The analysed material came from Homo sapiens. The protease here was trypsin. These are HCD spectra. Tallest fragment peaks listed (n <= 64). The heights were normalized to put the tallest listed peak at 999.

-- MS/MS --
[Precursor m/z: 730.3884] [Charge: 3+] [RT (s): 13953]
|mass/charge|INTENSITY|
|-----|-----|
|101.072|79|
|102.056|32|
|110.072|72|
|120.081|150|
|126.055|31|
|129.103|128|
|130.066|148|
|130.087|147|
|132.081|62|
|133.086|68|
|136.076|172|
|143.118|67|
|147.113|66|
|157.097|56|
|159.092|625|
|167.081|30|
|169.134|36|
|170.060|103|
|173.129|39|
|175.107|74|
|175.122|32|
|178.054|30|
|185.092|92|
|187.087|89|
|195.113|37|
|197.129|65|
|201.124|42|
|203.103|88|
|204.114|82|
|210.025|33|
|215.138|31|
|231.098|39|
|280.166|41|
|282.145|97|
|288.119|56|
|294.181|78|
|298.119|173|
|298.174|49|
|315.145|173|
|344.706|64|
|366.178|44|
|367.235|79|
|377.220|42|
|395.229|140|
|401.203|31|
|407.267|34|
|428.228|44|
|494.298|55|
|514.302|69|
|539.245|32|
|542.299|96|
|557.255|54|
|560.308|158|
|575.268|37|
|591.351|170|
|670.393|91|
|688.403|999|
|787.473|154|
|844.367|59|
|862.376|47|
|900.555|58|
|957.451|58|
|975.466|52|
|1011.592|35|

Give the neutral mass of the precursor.
2188.143 Da = 3 × (m/z − 1.00728).

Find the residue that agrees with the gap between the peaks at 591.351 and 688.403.
The spacing of 97.052 matches proline (P), whose residue mass is 97.053.

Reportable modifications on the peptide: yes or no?
No modification to report.

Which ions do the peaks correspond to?
101.07 imm. Q, 102.06 imm. E, 120.08 imm. F, 129.10 y1-H2O, 130.09 y1-NH3, 147.11 y1, 159.09 imm. W, 169.13 internal VP-CO, 173.13 internal SL-CO, 175.11 a2, 185.09 b2-H2O, 195.11 internal PP, 197.13 internal VP, 201.12 internal SL, 203.10 b2, 215.14 internal LT, 231.10 internal TE, 280.17 internal PSL-H2O, 282.15 internal PPS, 288.12 internal TEG, 294.18 y2, 298.17 internal PSL, 315.15 internal WQ, 344.71 y6 2+, 395.23 internal PPSL, 401.20 internal GLTE, 407.27 y3, 428.23 internal IWQ, 494.30 y4, 542.30 internal PPSLF, 557.26 b6-H2O, 575.27 b6, 591.35 y5, 670.39 y6-H2O, 688.40 y6, 787.47 y7, 844.37 b9-H2O, 862.38 b9, 900.56 y8, 957.45 b10-H2O, 975.47 b10, 1011.59 y9-NH3

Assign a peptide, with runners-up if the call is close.
TTDSGLTEGIWQLVPPSLFK [99%]

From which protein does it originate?
BRCA1-A complex subunit RAP80 (UIMC1, Q96RL1), residues 147 to 166.